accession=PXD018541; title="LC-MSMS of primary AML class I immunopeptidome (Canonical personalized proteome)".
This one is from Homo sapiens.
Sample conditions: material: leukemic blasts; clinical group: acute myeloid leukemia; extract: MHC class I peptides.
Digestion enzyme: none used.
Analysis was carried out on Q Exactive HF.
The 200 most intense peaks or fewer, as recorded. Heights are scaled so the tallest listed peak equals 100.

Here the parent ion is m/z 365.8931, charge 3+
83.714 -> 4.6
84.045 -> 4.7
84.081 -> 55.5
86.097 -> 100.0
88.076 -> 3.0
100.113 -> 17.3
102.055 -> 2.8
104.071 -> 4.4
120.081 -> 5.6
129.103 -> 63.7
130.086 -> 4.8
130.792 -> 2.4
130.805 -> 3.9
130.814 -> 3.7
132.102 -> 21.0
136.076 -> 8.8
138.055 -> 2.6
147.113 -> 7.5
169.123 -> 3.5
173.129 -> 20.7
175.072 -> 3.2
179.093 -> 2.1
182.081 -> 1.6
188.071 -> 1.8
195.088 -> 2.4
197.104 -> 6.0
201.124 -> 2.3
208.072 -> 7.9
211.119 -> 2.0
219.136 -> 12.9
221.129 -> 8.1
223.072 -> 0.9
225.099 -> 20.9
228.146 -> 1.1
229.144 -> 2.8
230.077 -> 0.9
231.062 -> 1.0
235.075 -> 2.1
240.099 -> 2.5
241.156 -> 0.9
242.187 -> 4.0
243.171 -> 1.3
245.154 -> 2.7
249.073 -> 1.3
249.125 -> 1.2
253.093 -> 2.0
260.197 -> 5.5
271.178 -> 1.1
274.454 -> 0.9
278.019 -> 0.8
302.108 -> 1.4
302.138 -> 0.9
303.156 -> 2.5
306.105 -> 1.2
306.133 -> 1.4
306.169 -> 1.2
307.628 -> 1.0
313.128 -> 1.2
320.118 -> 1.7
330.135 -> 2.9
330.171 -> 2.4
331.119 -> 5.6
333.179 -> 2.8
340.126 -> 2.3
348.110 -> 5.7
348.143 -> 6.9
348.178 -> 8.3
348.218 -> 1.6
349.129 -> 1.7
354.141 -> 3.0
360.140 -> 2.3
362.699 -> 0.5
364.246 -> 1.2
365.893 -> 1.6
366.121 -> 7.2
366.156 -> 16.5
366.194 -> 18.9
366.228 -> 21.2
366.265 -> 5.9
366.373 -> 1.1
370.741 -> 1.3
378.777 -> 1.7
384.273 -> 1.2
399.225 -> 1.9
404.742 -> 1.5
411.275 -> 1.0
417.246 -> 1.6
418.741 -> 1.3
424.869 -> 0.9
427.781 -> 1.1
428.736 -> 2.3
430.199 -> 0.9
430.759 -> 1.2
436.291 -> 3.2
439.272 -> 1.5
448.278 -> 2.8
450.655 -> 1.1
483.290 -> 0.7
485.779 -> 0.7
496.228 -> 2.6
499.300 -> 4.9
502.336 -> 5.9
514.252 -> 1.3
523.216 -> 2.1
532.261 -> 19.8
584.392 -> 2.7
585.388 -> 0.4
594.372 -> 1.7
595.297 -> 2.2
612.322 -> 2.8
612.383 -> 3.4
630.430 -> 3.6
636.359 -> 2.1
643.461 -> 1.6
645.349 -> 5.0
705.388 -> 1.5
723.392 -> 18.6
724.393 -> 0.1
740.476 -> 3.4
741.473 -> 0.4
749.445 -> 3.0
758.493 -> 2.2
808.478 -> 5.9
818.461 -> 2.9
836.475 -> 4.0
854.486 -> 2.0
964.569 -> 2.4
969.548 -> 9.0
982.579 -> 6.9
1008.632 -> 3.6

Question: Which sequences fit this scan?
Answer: SHDRVKIKL
ID confidence: very high, 99%
Runners-up: n/a

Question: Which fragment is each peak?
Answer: imm(L/I) 86.097; imm(K-NH3) 84.081; y1 132.102; b2 225.099; b6 723.392; a2 197.104; a7 808.478; y2 260.197; internal DRVK 499.300; b7 836.475; y2-H2O 242.187; y8 1008.632; y7 2+ 436.291; b7-H2O 818.461; b4 496.228; b8 964.569; b3 340.126; b5 595.297; y6 2+ 378.777; prec 3+ 365.893; b7 2+ 418.741; y2-NH3 243.171; internal RVK 384.273; y7-NH3 2+ 427.781; b6 isotope 724.393

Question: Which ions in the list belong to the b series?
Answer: b2, b3, b4, b5, b6, b7 and b8.

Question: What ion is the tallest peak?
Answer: m/z 86.097: imm(L/I), the immonium ion of leucine or isoleucine.

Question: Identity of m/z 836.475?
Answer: m/z 836.475 represents b7, namely the first 7 residues (SHDRVKI), charge 1+.